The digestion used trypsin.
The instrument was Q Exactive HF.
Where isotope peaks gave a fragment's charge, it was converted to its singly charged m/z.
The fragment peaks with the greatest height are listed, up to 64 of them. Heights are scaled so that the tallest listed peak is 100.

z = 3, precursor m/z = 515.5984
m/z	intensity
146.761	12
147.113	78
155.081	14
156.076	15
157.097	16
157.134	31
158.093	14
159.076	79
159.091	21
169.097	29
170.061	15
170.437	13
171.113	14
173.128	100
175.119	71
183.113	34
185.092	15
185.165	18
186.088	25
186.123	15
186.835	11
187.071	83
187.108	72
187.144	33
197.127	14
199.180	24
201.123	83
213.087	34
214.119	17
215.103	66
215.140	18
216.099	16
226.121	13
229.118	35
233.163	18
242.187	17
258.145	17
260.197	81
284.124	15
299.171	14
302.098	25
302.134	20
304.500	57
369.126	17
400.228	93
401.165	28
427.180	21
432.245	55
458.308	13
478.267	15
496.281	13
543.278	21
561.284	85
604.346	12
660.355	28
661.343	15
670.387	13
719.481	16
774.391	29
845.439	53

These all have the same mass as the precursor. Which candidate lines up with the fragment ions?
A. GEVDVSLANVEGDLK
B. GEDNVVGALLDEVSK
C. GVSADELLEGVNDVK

GEVDVSLANVEGDLK, choice A. Matched b and y ions by option: 9 for A, 3 for B and 2 for C.

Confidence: almost certain
Annotated peaks: 147.113 [y1], 159.076 [a2], 187.071 [b2], 242.187 [y2-H2O], 258.145 [a3], 260.197 [y2], 284.124 [int. DVS-H2O], 299.171 [int. LAN], 302.098 [int. EGD], 302.134 [int. DVS], 401.165 [b4], 432.245 [y4], 543.278 [y5-H2O], 561.284 [y5], 660.355 [y6], 774.391 [y7], 845.439 [y8]